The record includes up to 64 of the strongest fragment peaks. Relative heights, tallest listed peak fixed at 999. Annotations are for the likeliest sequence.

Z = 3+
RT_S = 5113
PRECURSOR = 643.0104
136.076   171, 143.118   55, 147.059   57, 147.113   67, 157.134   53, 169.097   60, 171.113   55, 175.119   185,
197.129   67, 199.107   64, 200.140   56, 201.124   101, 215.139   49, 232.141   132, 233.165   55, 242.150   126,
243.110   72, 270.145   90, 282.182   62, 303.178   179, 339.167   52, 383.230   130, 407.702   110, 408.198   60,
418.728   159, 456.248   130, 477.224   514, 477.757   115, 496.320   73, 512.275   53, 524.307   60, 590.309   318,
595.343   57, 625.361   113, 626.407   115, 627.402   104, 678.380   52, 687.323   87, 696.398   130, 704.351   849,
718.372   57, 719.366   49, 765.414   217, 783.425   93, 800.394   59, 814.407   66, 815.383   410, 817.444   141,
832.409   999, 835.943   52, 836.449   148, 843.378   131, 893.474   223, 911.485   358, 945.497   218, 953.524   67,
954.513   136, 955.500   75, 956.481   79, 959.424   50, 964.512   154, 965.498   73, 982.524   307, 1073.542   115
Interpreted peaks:
m/z 175.119: y1
m/z 232.141: y2
m/z 303.178: y3
m/z 477.224: y4
m/z 590.309: y5
m/z 704.351: y6
m/z 832.409: y7
m/z 945.497: y8
m/z 199.107: b2
m/z 270.145: b3
m/z 383.230: b4
m/z 625.361: b6
m/z 696.398: b7
m/z 783.425: b8
m/z 911.485: b10
m/z 982.524: b11
m/z 687.323: y6-NH3
m/z 815.383: y7-NH3
m/z 408.198: y7-NH3^2+
m/z 678.380: b7-H2O
m/z 765.414: b8-H2O
m/z 836.449: b9-H2O
m/z 893.474: b10-H2O
m/z 964.512: b11-H2O
m/z 171.113: a2
m/z 242.150: a3
m/z 169.097: PA internal
m/z 243.110: QN internal
m/z 282.182: PAI internal
m/z 524.307: PAILE internal
m/z 595.343: PAILEA internal
Sequence: TPAILEASAGAIQNLC[Propionamide]AGR
Conf.: fairly confident, 90%
Modified residues: propionamide on C16
Elemental formula: C81H139N25O27S
Matched intensity: 70%
Cleavages seen: 15 of 18
Protein: Catenin delta-1 (CTNND1, O60716)
Protein positions: 677-695
Precursor neutral mass: 1926.009 Da
Stretches of unproven order: T1-P2, L5-E6, A9-G10

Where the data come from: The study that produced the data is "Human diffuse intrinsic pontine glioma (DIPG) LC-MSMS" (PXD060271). Source species: Homo sapiens. Sample details: material: cells; extract: anti-Flag immunoprecipitation. Cleavage enzyme: trypsin. Spectra from Q Exactive HF, fragmentation method HCD.